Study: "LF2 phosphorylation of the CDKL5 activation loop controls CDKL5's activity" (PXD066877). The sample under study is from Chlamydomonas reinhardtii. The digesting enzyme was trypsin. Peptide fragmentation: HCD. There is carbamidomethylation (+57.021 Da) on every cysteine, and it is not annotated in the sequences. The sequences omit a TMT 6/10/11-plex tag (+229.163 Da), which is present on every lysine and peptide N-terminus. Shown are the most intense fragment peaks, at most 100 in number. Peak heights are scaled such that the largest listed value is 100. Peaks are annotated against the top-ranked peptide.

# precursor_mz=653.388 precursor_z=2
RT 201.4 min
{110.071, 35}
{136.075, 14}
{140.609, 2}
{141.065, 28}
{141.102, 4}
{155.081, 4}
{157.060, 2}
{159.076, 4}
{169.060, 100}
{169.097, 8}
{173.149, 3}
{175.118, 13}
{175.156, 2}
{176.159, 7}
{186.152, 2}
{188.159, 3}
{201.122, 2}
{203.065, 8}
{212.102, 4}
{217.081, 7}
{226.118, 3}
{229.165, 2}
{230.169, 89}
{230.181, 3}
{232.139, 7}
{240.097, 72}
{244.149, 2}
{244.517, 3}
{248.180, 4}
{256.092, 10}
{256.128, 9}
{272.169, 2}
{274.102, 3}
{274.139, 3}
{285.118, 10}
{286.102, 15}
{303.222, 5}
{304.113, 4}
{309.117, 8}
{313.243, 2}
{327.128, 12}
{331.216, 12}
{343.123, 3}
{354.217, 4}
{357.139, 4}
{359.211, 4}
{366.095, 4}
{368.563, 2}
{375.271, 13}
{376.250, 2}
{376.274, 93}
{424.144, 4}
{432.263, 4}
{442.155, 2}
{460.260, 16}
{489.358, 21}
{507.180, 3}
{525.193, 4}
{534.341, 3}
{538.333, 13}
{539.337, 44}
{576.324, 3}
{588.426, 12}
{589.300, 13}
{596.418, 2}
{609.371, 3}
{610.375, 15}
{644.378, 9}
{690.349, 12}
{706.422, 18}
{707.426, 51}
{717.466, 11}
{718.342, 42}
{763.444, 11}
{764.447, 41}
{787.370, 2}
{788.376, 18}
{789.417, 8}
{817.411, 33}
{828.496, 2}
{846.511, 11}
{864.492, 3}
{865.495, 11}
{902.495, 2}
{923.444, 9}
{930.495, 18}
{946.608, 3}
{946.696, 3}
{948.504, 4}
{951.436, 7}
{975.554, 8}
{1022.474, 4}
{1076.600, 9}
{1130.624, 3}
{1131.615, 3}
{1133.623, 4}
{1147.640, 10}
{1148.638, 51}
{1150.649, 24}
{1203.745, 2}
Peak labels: cleaved tag at 230.169 | a1 at 303.222 | b1 at 331.216 | y1 at 376.274 | a2 at 432.263 | b2 at 460.260 | y2 at 489.358 | y3 at 588.426 | b3 at 589.300 | precursor-H2O^2 at 644.378 | a4 at 690.349 | y4 at 717.466 | b4 at 718.342 | a5 at 789.417 | b5 at 817.411 | y5-H2O at 828.496 | y5 at 846.511 | a6 at 902.495 | b6 at 930.495 | y6 at 975.554
Leading candidate: TEEEVLK
Conf.: high, 99%
PTMs: only the fixed ones
Calculated monoisotopic mass: 1304.7593 Da
Backbone bonds with an ion: 6 of 6
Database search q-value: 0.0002
Measured neutral mass: 1304.761 Da
Order taken from the database: none